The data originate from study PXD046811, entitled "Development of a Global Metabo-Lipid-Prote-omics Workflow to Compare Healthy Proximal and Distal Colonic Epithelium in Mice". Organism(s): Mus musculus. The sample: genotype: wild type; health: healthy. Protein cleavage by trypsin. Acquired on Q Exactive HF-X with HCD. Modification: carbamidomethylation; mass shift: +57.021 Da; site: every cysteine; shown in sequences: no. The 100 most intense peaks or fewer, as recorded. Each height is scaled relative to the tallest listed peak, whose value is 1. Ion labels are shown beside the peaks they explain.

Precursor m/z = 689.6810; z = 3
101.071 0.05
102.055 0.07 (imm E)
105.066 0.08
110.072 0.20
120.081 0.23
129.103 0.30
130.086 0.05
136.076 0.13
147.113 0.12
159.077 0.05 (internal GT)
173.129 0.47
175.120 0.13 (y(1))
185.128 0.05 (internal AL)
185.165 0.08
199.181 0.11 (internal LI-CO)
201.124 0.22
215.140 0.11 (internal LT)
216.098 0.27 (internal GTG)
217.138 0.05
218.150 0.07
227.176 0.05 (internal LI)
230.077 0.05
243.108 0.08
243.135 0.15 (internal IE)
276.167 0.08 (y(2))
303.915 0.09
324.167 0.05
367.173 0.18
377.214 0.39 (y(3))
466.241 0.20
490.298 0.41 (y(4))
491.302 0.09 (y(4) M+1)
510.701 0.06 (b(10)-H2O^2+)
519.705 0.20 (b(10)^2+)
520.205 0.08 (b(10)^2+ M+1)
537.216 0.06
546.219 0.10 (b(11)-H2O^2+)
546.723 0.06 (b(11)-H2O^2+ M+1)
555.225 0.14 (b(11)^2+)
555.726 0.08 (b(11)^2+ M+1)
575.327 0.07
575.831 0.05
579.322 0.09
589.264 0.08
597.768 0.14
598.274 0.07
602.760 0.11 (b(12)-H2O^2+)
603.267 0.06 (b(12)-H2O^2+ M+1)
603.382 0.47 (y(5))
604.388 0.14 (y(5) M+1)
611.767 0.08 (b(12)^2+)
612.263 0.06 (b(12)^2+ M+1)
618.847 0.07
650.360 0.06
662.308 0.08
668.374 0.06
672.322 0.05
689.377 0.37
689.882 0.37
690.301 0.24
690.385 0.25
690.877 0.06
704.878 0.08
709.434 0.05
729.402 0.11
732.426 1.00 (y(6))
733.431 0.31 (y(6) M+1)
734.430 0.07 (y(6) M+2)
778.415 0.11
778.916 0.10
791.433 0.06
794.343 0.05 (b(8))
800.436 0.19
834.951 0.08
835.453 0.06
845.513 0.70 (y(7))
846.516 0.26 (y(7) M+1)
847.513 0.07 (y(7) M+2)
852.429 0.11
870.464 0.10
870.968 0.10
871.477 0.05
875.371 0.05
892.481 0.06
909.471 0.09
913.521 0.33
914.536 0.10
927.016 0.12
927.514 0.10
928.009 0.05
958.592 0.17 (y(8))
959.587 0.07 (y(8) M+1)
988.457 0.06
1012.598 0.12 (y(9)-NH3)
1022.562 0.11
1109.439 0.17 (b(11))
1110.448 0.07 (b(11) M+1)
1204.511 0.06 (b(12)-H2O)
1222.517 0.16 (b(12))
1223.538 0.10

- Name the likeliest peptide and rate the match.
  1) SM(ox)KGTGTDEDALIEILTTR	0.99

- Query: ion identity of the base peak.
  m/z 732.426 = y(6); the last 6 residues (EILTTR), charge 1+.

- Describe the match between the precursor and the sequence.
  Theory gives m/z 689.6807; the error is then +0.5 ppm.